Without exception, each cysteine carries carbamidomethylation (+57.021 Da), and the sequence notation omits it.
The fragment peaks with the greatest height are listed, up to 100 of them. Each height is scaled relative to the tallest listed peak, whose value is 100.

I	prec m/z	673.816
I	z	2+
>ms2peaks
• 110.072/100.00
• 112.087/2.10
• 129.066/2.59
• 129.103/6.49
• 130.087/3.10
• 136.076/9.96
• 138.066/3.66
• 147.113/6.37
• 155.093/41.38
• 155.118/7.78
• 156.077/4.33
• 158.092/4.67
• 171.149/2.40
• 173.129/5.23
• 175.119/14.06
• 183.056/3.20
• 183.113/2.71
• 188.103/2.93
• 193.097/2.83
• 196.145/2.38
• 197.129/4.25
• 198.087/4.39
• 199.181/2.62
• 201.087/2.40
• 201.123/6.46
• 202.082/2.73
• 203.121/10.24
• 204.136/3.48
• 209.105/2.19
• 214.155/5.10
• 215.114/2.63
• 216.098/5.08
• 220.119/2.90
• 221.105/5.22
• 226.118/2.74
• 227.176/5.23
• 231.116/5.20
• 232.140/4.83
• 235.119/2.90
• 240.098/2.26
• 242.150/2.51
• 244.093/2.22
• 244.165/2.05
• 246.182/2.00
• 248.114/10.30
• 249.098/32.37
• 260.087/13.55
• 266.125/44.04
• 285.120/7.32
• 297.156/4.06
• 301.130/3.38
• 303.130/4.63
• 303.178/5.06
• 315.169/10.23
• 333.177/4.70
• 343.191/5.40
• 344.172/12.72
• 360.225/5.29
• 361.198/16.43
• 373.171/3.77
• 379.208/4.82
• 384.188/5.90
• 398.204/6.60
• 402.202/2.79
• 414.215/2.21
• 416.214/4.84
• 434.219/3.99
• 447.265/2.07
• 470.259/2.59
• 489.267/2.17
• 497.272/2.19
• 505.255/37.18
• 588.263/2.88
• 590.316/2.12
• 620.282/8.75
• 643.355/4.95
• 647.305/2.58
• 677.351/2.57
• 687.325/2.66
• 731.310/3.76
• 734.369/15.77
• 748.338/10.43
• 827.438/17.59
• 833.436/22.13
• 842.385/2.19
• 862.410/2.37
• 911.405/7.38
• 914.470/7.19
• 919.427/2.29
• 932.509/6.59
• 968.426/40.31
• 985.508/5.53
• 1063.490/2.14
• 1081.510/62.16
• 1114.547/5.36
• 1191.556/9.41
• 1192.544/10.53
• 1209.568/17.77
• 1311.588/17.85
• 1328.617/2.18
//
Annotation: 175.119 y1 +R, 232.140 y2 +G, 303.178 y3 +A, 434.219 y4 +M, 505.255 y5 +A, 620.282 y6 +D, 748.338 y7 +Q, 911.405 y8 +Y, 968.426 y9 +G, 1081.510 y10 +L, 1209.568 y11 +Q, 266.125 b2 +HQ, 379.208 b3 +L, 842.385 b7, 158.092 y1-NH3, 215.114 y2-NH3, 731.310 y7-NH3, 1063.490 y10-H2O, 1191.556 y11-H2O, 1192.544 y11-NH3, 248.114 b2-H2O, 249.098 b2-NH3, 361.198 b3-H2O, 129.066 internal AG, 214.155 internal QL-CO, 216.098 internal QD-CO, 242.150 internal QL, 244.093 internal QD, 110.072 imm(H), 112.087 imm(R-NH3), 136.076 imm(Y)
What it could be: {"HQLGYQDAMAGR": "confident"}
Formula: C56H87N19O18S | Intensity explained: 55% | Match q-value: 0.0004 | Observed mass: 1345.617 Da | Residues the ladder does not order: none

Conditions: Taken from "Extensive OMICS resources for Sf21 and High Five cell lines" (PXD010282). The study's record names Spodoptera frugiperda and Trichoplusia ni. Recorded for this sample: strain: Sf21; material: cells; extract: tryptic peptides, high pH reversed-phase prefractionated; method: MaxQuant Andromeda peak list, HCD FTMS. The digesting enzyme was trypsin. Multiply charged fragments may be listed at their singly charged m/z, since the data were charge-deconvoluted.